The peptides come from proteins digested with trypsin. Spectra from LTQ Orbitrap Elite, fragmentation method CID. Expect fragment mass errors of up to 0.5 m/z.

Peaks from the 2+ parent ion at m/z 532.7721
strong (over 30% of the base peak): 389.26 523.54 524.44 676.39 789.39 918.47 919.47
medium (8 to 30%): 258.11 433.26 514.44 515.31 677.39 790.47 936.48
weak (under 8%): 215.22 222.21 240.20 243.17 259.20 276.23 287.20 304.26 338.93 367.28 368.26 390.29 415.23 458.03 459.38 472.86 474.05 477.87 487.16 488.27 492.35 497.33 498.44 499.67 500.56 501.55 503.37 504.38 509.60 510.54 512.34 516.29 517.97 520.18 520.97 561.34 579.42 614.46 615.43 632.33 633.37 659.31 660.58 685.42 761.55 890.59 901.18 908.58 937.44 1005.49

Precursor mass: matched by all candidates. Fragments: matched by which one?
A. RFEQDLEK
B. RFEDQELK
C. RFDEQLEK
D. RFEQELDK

RFEQDLEK, choice A. b and y ions that find a matching peak: 14 for A, 11 for B, 11 for C and 9 for D.

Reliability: confident
Fragment annotation: y2-H2O (258.11), b2-NH3 (287.20), b2 (304.26), y3 (389.26), y3 M+1 (390.29), b3-H2O (415.23), b3 (433.26), p-H2O++ (523.54), b4 (561.34), y5-NH3 (615.43), y5 (632.33), y5 M+1 (633.37), b5-NH3 (659.31), b5 (676.39), b5 M+1 (677.39), b6 (789.39), b6 M+1 (790.47), b7 (918.47), b7 M+1 (919.47)